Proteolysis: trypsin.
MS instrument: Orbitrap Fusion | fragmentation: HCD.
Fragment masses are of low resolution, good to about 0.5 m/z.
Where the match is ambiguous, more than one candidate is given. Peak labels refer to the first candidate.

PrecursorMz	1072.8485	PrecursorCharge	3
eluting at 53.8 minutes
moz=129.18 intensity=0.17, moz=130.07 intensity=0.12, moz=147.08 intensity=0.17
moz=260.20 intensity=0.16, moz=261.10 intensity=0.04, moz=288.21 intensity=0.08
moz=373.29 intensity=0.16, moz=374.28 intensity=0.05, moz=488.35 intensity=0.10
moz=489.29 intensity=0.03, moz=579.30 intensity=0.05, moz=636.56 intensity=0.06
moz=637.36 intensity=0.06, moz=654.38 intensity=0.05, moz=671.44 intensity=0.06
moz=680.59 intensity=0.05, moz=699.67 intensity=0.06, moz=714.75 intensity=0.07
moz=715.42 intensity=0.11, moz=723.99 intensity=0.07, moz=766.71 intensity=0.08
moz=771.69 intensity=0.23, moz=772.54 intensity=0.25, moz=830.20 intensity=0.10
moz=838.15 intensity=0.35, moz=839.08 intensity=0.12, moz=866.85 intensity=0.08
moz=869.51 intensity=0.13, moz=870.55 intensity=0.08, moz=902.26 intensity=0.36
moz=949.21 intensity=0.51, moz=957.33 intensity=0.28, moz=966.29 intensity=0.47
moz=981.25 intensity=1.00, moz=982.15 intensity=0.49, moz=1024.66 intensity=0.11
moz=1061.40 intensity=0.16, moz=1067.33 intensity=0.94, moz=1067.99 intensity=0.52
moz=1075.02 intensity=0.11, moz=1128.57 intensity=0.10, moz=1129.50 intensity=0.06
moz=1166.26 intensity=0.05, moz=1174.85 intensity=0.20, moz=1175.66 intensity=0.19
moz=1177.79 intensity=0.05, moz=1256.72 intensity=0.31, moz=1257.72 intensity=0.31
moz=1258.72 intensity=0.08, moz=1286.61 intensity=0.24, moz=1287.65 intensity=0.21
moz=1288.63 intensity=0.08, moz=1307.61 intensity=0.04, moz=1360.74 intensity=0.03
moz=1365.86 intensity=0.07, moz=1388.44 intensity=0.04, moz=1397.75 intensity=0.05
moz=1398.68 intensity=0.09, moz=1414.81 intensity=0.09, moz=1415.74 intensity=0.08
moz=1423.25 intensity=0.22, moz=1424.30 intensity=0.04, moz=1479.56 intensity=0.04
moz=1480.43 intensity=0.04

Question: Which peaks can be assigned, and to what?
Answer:
| m/z | ion |
|---|---|
| 129.18 | y1-H2O |
| 147.08 | y1 |
| 260.20 | y2 |
| 373.29 | y3 |
| 374.28 | y3 M+1 |
| 488.35 | y4 |
| 489.29 | y4 M+1 |
| 579.30 | b6 |
| 680.59 | b13^2 |
| 723.99 | b14^2 |
| 838.15 | b16^2 |
| 869.51 | y7 |
| 870.55 | y7 M+1 |
| 902.26 | b17^2 |
| 949.21 | b27^3 |
| 966.29 | b18^2 |
| 1128.57 | y10 |
| 1129.50 | y10 M+1 |
| 1174.85 | b23^2 |
| 1286.61 | y12 |
| 1287.65 | y12 M+1 |
| 1388.44 | y25^2 |
| 1397.75 | y13-NH3 |
| 1414.81 | y13 |
| 1415.74 | y13 M+1 |

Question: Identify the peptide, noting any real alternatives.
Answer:
1. SGPSLHREYGSTSSIDKQGTSGDSFFDLLK [confident]